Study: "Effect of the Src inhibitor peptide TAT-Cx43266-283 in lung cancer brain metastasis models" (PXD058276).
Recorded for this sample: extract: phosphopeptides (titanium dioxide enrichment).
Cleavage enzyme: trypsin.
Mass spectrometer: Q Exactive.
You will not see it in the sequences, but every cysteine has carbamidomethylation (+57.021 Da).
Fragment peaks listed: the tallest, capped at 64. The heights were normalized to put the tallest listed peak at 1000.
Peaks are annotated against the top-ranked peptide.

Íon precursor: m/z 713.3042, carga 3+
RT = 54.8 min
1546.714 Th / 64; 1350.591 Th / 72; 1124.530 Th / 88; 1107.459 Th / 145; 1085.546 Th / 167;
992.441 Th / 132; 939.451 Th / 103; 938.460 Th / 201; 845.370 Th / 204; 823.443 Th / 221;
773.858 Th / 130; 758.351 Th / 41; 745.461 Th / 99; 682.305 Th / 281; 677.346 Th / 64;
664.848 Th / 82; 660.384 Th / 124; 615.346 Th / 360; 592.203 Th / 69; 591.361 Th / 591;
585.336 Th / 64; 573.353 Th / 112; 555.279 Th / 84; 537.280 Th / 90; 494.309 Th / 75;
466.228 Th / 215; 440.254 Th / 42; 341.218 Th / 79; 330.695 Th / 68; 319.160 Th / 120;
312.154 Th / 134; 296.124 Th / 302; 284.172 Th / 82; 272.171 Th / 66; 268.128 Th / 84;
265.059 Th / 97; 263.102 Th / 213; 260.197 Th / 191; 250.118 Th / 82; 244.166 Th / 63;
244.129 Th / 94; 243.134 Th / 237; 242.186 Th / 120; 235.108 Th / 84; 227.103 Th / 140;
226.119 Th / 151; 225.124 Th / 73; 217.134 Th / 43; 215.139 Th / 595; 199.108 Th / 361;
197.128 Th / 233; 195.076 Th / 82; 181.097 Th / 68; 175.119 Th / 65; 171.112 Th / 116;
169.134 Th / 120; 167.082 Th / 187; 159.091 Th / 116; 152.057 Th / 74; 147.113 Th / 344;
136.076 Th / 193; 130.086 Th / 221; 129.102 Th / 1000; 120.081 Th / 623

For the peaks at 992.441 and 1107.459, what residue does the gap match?
The gap amounts to 115.018; the matching residue is aspartate (D) at residue mass 115.027.

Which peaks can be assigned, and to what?
129.102 y1-18, 120.081 immonium F, 199.108 b2, 147.113 y1, 682.305 y6, 130.086 y1-17, 466.228 y4, 845.370 y7, 136.076 immonium Y, 1107.459 y9, 312.154 internal-PVD, 992.441 y8, 773.858 y13(2+), 319.160 y3, 171.112 a2, 244.129 y2-18, 555.279 internal-PVDKD, 268.128 b3-98, 1350.591 y11, 592.203 b5, 181.097 b2-18, 1546.714 y13, 440.254 internal-PVDK

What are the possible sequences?
TPS[Phospho]PEPVDKDFYSEFGDK (probable) / T[Phospho]PSPEPVDKDFYSEFGDK (outside chance)

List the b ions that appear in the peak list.
b2 and b5.

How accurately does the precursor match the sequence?
The expected m/z is 713.3049, making the error -1.0 ppm.